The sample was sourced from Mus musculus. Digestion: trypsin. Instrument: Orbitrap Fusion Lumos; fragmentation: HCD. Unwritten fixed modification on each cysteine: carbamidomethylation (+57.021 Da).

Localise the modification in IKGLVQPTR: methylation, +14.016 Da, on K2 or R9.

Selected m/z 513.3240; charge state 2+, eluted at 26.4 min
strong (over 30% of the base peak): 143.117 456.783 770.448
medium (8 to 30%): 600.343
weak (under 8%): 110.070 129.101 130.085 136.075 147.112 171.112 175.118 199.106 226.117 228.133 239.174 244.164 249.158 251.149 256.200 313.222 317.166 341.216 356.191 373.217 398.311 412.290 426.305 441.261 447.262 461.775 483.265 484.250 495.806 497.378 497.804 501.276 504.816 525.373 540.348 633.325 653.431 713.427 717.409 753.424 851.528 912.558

The site is K2, that is, IK[Methyl]GLVQPTR. Modification at K2 explains y4 at 501.276, y5 at 600.343 and y7 at 770.448; modification at R9 does not.

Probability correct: 90%
Matched peaks:
internal GL-CO 143.117
internal GL 171.112
y1 175.118
internal PT 199.106
internal QP 226.117
internal VQ 228.133
b2-NH3 239.174
b2 256.200
b3 313.222
internal LVQ 341.216
y3-NH3 356.191
y3 373.217
a4 398.311
internal K[Methyl]GLV 412.290
b4 426.305
y8++ 456.783
y4-H2O 483.265
y4-NH3 484.250
a5 497.378
y4 501.276
precursor-NH3++ 504.816
b5 525.373
y5 600.343
b6 653.431
y6 713.427
y7-NH3 753.424
y7 770.448
b8 851.528
y8 912.558